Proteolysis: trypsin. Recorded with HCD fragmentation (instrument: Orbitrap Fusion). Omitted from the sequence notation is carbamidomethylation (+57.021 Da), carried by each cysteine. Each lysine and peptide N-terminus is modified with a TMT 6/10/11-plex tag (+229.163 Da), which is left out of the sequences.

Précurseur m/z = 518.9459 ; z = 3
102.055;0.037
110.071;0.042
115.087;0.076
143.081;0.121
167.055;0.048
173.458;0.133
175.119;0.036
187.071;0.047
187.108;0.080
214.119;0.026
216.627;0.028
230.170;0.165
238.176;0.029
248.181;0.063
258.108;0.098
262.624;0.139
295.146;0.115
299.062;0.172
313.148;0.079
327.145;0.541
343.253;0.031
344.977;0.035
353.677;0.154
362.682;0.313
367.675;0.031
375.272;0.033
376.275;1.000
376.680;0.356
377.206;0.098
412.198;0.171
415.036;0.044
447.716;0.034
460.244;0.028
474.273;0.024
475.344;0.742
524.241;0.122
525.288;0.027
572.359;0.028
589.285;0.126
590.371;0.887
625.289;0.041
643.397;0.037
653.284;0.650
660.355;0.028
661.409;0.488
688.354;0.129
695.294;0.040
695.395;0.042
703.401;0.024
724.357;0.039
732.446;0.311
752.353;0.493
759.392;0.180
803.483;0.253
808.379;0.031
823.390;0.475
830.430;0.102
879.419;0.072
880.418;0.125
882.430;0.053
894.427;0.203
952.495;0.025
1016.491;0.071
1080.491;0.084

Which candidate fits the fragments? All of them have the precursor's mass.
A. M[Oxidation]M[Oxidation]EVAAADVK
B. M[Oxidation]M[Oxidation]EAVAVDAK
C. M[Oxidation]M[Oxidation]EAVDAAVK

Best fit: A
b and y ions with a match: 14 for A, 8 for B and 9 for C.

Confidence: 0.99
Ion assignments: 376.275 [y1 +K], 475.344 [y2 +V], 238.176 [y2++], 590.371 [y3 +D], 661.409 [y4 +A], 732.446 [y5 +A], 803.483 [y6 +A], 377.206 [b1 +M[Oxidation]], 524.241 [b2 +M[Oxidation]], 653.284 [b3 +E], 752.353 [b4 +V], 823.390 [b5 +A], 894.427 [b6 +A], 1080.491 [b8 +AD], 572.359 [y3-H2O], 643.397 [y4-H2O], 460.244 [b2-CH4SO], 589.285 [b3-CH4SO], 688.354 [b4-CH4SO], 759.392 [b5-CH4SO], 830.430 [b6-CH4SO], 1016.491 [b8-CH4SO], 625.289 [a3], 724.357 [a4], 115.087 [internal AA-CO], 143.081 [internal AA], 187.071 [internal AD], 214.119 [internal AAA], 258.108 [internal AAD], 102.055 [imm. E], 230.170 [whole tag]